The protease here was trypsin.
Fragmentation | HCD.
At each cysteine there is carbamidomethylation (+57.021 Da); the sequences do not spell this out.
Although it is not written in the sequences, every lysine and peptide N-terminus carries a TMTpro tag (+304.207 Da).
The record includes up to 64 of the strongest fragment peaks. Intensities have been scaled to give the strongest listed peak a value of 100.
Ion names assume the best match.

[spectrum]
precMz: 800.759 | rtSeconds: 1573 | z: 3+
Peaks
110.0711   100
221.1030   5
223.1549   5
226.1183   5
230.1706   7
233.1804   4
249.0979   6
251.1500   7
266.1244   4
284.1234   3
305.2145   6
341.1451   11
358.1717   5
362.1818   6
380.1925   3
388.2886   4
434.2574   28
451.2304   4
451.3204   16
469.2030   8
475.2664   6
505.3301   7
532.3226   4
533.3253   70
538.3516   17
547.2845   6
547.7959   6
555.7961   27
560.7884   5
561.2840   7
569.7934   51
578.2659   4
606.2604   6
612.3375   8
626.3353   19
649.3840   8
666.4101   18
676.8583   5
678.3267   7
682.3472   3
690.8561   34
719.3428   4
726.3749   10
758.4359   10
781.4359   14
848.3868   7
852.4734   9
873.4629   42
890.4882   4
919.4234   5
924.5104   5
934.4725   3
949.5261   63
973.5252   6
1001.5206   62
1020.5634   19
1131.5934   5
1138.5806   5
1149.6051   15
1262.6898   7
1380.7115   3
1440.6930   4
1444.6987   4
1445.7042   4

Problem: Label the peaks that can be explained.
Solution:
mz,ion
110.07,H immonium
223.15,internal HL-CO
226.12,internal PQ
251.15,internal HL
266.12,internal QH
284.12,internal PAD
305.21,whole tag
341.15,internal PQD
362.18,internal HLE-H2O
380.19,internal HLE
434.26,b1
451.23,internal HLEA
451.32,y1
469.20,internal PQDQ
475.27,y6++
505.33,a2
533.33,b2
538.35,y2
560.79,b7-H2O++
561.28,b7-NH3++
569.79,b7++
606.26,internal PQDQH
626.34,b8++
649.38,y3-NH3
666.41,y3
682.35,b9-NH3++
690.86,b9++
719.34,internal PQDQHL
726.37,b10++
758.44,b4
781.44,y4
852.47,y5
873.46,b5
934.47,y14++
949.53,y6
973.53,a6
1001.52,b6
1020.56,y7
1131.59,y8-H2O
1138.58,b7
1149.61,y8
1262.69,y9
1380.71,b9

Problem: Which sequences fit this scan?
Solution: EVPQDQHLEAPADQSK - 99%

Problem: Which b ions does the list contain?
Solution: b1, b2, b4, b5, b6, b7, b8, b9 and b10.

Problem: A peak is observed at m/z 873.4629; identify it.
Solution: Assignment for m/z 873.4629: b5, i.e. the first 5 residues (EVPQD), charge 1+.

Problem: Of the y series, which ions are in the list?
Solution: y1, y2, y3, y4, y5, y6, y7, y8, y9 and y14.